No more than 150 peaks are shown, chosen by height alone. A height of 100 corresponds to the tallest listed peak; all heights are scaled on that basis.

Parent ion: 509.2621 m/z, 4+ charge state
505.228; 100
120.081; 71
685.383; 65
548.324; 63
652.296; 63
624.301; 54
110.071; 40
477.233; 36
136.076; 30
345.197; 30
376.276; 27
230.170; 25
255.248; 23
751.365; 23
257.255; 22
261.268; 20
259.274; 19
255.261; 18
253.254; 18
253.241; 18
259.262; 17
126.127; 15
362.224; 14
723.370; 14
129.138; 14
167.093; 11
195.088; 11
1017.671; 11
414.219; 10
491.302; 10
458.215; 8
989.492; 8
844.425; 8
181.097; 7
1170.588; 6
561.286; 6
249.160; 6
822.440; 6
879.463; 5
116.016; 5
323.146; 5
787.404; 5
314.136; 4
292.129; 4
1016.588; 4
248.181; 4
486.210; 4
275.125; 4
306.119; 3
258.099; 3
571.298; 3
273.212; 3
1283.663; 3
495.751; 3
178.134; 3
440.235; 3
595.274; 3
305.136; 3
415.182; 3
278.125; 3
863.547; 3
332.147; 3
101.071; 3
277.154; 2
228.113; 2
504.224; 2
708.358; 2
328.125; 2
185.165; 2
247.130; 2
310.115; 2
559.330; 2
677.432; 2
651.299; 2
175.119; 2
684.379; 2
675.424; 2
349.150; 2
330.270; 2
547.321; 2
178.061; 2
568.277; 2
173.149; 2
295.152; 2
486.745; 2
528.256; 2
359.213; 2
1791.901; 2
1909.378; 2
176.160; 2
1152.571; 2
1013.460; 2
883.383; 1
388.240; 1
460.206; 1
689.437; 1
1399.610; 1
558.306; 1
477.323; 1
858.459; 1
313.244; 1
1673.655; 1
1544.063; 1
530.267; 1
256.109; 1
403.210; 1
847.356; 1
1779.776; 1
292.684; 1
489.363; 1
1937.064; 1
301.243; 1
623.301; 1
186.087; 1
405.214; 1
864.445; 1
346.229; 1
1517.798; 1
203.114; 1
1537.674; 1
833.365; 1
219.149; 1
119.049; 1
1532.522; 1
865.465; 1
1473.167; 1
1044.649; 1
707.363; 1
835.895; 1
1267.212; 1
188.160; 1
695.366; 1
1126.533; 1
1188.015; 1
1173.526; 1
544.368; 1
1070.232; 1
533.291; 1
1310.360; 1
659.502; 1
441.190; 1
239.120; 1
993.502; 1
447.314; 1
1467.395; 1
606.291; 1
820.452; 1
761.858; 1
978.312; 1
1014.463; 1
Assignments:
mz,ion
376.276,y1
491.302,y2
548.324,y3
685.383,y4
822.440,y5
879.463,y6
440.235,y6++
1170.588,y8
1283.663,y9
345.197,b1
505.228,b2
652.296,b3
751.365,b4
864.445,b5
403.210,y5-NH3++
495.751,y7-NH3++
1152.571,y8-H2O
477.233,a2
624.301,a3
723.370,a4
167.093,internal-GH-CO
186.087,internal-QG
195.088,internal-GH
247.130,internal-HH-CO
249.160,internal-IY-CO
275.125,internal-HH
277.154,internal-IY
292.129,internal-YQ
310.115,internal-HGD
323.146,internal-QGH
332.147,internal-GHH
349.150,internal-YQG
405.214,internal-IYQ
460.206,internal-QGHH
486.210,internal-YQGH
101.071,immonium Q
110.071,immonium H
120.081,immonium F
136.076,immonium Y
230.170,whole tag
126.127,tag reporter
129.138,tag reporter
Rank 1: (+229.16)-DC(+57.02)FVIYQGHHGDK(+229.16), probability 99%
Molecular formula: C85[13C]8H138N22[15N]2O25S
Monoisotopic mass: 2033.0195 Da
Mass error: -0.1 ppm
Explained intensity: 67%
Backbone bonds with an ion: 11 of 12
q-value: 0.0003
Species: Mytilus galloprovincialis
Order not shown by the fragments: Y6-Q7

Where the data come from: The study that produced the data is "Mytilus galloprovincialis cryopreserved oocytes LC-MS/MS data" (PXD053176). The sample under study is from Mytilus galloprovincialis. Proteolysis: trypsin. Run on LTQ Orbitrap Elite.